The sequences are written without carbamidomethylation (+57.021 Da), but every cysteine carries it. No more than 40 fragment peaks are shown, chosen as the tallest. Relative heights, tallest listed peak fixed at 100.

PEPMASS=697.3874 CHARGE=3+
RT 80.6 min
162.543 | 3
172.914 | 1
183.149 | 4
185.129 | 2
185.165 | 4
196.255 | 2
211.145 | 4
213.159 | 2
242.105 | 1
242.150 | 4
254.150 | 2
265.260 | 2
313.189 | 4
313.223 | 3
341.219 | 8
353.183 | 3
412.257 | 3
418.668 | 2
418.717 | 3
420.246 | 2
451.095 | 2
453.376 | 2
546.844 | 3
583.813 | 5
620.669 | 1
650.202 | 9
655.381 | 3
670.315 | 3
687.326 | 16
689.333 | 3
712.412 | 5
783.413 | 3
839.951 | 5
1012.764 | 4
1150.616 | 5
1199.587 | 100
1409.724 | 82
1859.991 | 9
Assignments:
ion	m/z
y6	687.33
y11	1199.59
y13	1409.72
y15(2+)	783.41
y16(2+)	839.95
b2	213.16
b3	341.22
b4	412.26
y18-H2O	1859.99
a2	185.17
a3	313.22
internal-PL-CO	183.15
internal-AL	185.13
internal-PL	211.15
internal-LQ	242.15
internal-GVP	254.15
internal-LQA	313.19
Best match: VLQALGVPLPSEAKPAEENK
Estimated probability: 0.90
Modified residues: none
Elemental formula: C93H156N24O30
Precursor error: -0.7 ppm
Cleavages seen: 7 of 19
From protein: Spermatid perinuclear RNA-binding protein-like isoform X1 (LOC113050891, A0A6P6KCY5)
Position in protein: 533-552

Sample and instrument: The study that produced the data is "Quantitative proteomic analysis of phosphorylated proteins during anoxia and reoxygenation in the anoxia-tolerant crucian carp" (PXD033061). Source organism: Carassius carassius. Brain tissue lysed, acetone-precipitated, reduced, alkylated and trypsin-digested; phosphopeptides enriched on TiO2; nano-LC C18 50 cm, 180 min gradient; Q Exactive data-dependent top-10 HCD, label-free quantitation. Sample conditions: material: brain; extract: phosphopeptides (TiO2 enrichment). Proteolysis: trypsin. MS instrument: Q Exactive.